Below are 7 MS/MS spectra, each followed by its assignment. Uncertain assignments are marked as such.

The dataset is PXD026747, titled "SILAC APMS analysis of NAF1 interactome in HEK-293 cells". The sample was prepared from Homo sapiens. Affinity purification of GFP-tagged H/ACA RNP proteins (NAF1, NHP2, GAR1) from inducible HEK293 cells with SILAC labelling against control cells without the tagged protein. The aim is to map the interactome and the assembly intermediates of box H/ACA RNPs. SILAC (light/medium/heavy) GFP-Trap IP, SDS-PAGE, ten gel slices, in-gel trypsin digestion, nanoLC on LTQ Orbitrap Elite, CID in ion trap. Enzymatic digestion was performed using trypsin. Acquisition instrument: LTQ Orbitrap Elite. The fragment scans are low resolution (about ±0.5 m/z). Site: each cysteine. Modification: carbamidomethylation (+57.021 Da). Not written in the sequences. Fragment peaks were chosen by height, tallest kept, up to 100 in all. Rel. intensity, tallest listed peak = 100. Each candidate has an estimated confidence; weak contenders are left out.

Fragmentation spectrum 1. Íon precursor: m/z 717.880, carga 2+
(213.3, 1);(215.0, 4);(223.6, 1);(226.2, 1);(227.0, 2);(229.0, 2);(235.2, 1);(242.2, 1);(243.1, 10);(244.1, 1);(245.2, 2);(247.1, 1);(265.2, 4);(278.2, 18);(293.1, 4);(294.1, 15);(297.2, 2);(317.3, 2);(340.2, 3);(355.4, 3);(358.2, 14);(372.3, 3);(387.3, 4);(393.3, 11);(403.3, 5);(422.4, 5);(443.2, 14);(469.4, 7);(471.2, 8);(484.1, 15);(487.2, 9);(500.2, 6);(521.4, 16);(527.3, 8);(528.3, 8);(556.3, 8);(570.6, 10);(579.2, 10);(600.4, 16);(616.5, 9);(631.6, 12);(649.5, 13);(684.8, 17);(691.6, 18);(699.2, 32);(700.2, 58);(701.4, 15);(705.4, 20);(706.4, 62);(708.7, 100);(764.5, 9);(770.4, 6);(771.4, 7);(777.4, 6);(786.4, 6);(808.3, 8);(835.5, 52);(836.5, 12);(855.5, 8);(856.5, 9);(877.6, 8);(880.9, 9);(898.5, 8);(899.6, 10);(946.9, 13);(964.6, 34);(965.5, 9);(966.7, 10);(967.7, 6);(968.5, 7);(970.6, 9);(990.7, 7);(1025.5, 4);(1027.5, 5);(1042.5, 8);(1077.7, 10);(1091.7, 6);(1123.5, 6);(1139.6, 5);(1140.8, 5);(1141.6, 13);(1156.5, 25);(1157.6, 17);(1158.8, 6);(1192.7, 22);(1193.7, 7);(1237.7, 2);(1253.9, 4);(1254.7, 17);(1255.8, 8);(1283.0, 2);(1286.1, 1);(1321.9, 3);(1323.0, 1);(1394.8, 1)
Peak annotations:
mz,ion
708.7,precursor-H2O++
706.4,y6
835.5,y7
964.6,y8
1192.7,y10
1254.7,b11
600.4,b5
521.4,y4
294.1,y2
358.2,b3
443.2,a4
1141.6,b10
649.5,y5
836.5,y7 M+1
393.3,y3
1077.7,y9
243.1,b2
965.5,y8 M+1
1255.8,b11 M+1
471.2,b4
1042.5,b9
1193.7,y10 M+1
786.4,b7
1123.5,b10-H2O
1025.5,b9-NH3
340.2,b3-H2O
1237.7,b11-NH3
Potential peptides:
* IEDLEEGQQVIR[Label:13C(6)]: confident, 99%
Mods: a heavy SILAC label on R12
Chemical formula: C54[13C]6H101N17O23
Calculated mass: 1433.7458 Da
Share of listed intensity explained: 47%

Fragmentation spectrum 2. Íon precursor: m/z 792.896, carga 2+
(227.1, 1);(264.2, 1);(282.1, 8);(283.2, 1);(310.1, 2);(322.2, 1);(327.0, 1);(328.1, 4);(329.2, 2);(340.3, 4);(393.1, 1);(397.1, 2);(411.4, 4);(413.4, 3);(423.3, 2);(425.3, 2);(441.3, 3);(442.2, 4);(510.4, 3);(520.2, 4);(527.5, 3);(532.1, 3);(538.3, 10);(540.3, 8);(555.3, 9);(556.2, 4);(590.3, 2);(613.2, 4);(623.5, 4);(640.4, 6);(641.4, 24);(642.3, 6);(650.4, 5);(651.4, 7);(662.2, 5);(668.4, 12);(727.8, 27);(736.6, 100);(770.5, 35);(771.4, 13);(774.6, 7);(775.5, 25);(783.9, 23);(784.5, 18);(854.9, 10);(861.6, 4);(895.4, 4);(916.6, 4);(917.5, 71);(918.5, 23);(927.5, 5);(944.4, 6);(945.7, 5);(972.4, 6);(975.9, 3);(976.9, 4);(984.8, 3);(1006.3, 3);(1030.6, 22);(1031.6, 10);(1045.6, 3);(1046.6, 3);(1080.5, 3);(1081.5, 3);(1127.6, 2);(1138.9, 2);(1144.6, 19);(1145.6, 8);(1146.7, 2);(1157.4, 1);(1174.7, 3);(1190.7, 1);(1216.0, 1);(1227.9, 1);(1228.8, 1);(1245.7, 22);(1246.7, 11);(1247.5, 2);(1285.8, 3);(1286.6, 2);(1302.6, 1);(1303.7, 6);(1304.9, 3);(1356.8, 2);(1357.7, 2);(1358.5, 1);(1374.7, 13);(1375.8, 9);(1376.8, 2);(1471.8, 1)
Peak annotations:
mz,ion
736.6,y12++
917.5,y7
770.5,y6
641.4,y5
918.5,y7 M+1
783.9,precursor-H2O++
1030.6,y8
1245.7,y10
1144.6,y9
771.4,y6 M+1
1374.7,y11
668.4,b6
1246.7,y10 M+1
1031.6,y8 M+1
538.3,b5-NH3
1375.8,y11 M+1
555.3,b5
540.3,y4
1145.6,y9 M+1
282.1,y2
651.4,b6-NH3
640.4,a6
642.3,y5 M+1
944.4,b8
1303.7,b11
927.5,b8-NH3
650.4,b6-H2O
556.2,b5 M+1
411.4,y3
340.3,b3
916.6,a8
1285.8,b11-H2O
441.3,b4
413.4,a4
1045.6,b9
527.5,a5
1304.9,b11 M+1
1174.7,b10
1127.6,y9-NH3
423.3,b4-H2O
322.2,b3-H2O
Potential peptides:
* LPETNLFETEETR[Label:13C(6)]: confident, 99%
Mods: a heavy SILAC label on R13
Chemical formula: C62[13C]6H107N17O26
Calculated mass: 1583.7774 Da
Share of listed intensity explained: 73%

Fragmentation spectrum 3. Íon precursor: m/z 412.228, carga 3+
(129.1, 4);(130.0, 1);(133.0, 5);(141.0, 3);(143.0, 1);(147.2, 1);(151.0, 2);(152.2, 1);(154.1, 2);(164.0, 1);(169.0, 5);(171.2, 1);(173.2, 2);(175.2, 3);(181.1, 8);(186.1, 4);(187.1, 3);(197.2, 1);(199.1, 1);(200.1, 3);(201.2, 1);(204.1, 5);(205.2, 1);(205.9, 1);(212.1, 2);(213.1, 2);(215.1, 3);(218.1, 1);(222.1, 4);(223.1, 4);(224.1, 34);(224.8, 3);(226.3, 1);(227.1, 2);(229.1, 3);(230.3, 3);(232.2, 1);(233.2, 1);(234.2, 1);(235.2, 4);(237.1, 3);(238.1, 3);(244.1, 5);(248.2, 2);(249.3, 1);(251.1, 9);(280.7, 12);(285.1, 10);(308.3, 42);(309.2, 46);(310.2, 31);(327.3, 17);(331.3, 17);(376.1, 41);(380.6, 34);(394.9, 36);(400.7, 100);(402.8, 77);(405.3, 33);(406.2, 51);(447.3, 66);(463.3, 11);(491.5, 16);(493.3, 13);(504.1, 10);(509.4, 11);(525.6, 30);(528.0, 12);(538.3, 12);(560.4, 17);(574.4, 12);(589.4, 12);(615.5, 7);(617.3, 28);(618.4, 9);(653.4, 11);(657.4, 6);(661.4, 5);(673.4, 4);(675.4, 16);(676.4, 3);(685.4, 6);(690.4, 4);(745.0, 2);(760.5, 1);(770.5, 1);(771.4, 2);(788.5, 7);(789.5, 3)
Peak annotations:
mz,ion
447.3,y3
406.2,precursor-H2O+++
309.2,b8+++
394.9,b7++
224.1,y3++
310.2,y2
525.6,y8++
560.4,y4
331.3,y5++ or b3-NH3
675.4,b6
589.4,y9++
280.7,y4++
574.4,b5
528.0,b9++
463.3,b8++
181.1,y1
788.5,b7
657.4,b6-H2O
661.4,y5
186.1,b2
676.4,b6 M+1
789.5,b7 M+1
771.4,b7-NH3
Potential peptides:
* GQR[Label:13C(6)]PETLHER[Label:13C(6)]: confident, 99%
Mods: a heavy SILAC label on R3 and a heavy SILAC label on R10
Chemical formula: C38[13C]12H83N19O17
Calculated mass: 1233.6617 Da
Share of listed intensity explained: 42%

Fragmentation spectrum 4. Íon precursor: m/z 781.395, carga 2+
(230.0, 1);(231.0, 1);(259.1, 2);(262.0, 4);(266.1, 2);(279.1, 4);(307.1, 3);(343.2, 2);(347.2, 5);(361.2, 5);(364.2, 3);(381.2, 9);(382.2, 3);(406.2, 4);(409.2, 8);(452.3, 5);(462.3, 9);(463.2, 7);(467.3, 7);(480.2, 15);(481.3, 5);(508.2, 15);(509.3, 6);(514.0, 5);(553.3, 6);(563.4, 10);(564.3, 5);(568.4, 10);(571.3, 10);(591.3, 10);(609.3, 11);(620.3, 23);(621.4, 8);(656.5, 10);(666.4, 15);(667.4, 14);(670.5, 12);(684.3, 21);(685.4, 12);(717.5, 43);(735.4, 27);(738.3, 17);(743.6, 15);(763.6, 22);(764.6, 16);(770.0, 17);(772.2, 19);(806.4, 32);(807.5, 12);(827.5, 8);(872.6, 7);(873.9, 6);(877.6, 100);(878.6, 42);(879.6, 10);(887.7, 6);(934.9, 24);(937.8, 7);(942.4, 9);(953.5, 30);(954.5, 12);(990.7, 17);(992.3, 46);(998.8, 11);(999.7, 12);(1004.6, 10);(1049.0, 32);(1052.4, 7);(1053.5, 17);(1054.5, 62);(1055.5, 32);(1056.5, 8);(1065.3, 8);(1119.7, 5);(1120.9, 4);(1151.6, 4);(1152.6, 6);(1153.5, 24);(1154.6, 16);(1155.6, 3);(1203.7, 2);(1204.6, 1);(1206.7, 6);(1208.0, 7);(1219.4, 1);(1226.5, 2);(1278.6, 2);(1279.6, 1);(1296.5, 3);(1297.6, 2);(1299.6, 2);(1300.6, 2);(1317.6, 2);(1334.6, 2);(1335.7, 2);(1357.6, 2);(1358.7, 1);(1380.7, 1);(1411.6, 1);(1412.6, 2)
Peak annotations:
mz,ion
1054.5,y10
1055.5,y10 M+1
806.4,y8
953.5,y9
735.4,y7
1153.5,y11
620.3,y6
772.2,precursor-H2O++
738.3,b7-H2O
1154.6,y11 M+1
508.2,b5
480.2,a5
670.5,y13-H2O++
954.5,y9 M+1
807.5,y8 M+1
609.3,b6
591.3,b6-H2O
568.4,y11-H2O++
381.2,a4
942.4,b9
409.2,b4
621.4,y6 M+1
827.5,b8
509.3,b5 M+1
347.2,y3-H2O
452.3,y4
262.0,b3
1296.5,b13
266.1,y2
1297.6,b13 M+1
1278.6,b13-H2O
1411.6,b14
1279.6,b13-H2O M+1
Potential peptides:
* GFGFVTFADPASVDK[Label:2H(4)]: confident, 99%
Mods: a SILAC label on K15
Chemical formula: C73H100[2H]4N16O22
Calculated mass: 1560.7762 Da
Share of listed intensity explained: 39%

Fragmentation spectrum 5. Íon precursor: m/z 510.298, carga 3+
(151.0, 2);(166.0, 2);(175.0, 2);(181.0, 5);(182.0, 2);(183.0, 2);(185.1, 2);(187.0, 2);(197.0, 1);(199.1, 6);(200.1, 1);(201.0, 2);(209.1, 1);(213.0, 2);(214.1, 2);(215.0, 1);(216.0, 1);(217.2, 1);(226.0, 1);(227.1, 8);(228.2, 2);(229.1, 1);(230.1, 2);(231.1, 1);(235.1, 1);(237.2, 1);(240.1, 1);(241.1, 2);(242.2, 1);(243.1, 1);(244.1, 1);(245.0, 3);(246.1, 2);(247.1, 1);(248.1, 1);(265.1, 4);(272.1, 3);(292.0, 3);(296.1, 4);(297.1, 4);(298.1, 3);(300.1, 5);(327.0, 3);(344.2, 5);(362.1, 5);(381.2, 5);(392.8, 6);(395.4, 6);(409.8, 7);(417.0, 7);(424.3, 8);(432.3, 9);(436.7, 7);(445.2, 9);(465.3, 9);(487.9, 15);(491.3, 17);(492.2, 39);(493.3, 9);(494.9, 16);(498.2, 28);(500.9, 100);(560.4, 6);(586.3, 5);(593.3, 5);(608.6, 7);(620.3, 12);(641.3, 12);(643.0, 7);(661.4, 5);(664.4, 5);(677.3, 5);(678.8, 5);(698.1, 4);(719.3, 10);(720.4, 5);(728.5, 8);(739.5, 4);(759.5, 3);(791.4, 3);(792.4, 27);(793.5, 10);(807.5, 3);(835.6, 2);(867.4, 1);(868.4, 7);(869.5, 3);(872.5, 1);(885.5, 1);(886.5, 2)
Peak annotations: no ion series assigned
Potential peptides: none found

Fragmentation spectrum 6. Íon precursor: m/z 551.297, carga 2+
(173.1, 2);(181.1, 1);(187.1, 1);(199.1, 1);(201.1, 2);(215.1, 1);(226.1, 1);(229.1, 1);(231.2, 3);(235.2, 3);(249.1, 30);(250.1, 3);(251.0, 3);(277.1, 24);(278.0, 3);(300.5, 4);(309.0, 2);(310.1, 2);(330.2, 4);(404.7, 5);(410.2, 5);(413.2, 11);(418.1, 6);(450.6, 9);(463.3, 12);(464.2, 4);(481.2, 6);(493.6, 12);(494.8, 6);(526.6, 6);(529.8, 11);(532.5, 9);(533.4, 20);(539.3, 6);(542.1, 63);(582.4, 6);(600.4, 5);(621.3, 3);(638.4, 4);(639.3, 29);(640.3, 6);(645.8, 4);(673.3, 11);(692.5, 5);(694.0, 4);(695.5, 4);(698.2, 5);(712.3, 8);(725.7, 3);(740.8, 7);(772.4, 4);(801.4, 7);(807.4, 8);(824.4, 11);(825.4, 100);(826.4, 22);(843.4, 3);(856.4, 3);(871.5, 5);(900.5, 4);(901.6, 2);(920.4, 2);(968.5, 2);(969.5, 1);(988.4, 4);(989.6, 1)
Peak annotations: no ion series assigned
Potential peptides: unassigned

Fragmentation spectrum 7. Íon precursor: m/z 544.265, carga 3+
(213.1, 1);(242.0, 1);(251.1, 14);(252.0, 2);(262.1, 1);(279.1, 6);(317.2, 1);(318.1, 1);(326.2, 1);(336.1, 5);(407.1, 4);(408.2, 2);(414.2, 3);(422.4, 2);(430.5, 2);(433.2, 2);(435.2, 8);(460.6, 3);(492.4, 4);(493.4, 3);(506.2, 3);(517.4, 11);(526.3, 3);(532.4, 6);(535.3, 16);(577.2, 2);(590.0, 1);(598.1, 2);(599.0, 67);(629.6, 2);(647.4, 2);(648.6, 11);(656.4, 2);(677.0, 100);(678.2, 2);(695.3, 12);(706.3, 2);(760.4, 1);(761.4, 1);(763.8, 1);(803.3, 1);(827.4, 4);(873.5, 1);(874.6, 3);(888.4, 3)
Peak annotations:
mz,ion
677.0,y12++
599.0,y10++
251.1,a2
517.4,y9++
648.6,y11++
435.2,b4
532.4,y4
279.1,b2
336.1,b3
407.1,a4
460.6,y8++
Potential peptides:
* DYGVYLEDSGHTLR[Label:13C(6)]: fairly confident, 90%
Mods: a heavy SILAC label on R14
Chemical formula: C65[13C]6H105N19O25
Calculated mass: 1629.7730 Da
Share of listed intensity explained: 72%